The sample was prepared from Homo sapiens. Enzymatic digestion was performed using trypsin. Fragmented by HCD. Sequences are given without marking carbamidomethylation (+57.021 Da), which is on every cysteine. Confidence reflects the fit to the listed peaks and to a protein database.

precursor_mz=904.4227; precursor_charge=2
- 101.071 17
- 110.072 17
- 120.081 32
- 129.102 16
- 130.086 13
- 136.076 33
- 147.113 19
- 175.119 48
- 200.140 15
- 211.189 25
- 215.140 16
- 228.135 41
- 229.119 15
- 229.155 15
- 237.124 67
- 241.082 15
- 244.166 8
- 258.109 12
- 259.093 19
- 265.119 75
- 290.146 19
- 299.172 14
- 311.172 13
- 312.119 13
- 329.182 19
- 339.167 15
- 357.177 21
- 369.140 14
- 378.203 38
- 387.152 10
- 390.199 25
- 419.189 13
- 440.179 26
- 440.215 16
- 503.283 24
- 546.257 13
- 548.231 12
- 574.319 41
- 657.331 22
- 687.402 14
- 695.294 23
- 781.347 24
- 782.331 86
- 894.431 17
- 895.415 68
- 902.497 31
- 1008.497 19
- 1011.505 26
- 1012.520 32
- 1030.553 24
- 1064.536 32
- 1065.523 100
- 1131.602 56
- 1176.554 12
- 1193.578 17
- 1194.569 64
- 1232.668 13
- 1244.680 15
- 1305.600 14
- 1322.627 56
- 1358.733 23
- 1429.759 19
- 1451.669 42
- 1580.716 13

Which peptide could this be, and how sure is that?
AGVEEQEGLLSFQ[Deamidated]EDR
Confidence in the match: 99%

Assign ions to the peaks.
* 175.119 = y1
* 290.146 = y2
* 419.189 = y3
* 548.231 = y4
* 695.294 = y5
* 782.331 = y6
* 895.415 = y7
* 1008.497 = y8
* 1065.523 = y9
* 1194.569 = y10
* 1322.627 = y11
* 1451.669 = y12
* 1580.716 = y13
* 228.135 = b3
* 357.177 = b4
* 1176.554 = y10-H2O
* 1305.600 = y11-NH3
* 339.167 = b4-H2O
* 101.071 = a2
* 200.140 = a3
* 329.182 = a4
* 229.119 = internal VE
* 241.082 = internal EE-H2O
* 258.109 = internal EQ
* 259.093 = internal EE
* 369.140 = internal EEQ-H2O
* 387.152 = internal EEQ
* 120.081 = Imm-F

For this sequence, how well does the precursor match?
Calculation gives m/z 904.4209, hence an error of +2.0 ppm.

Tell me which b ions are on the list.
b3 and b4.

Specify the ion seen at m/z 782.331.
The signal at m/z 782.331 is annotated y6: the last 6 residues (SFQEDR), charge 1+.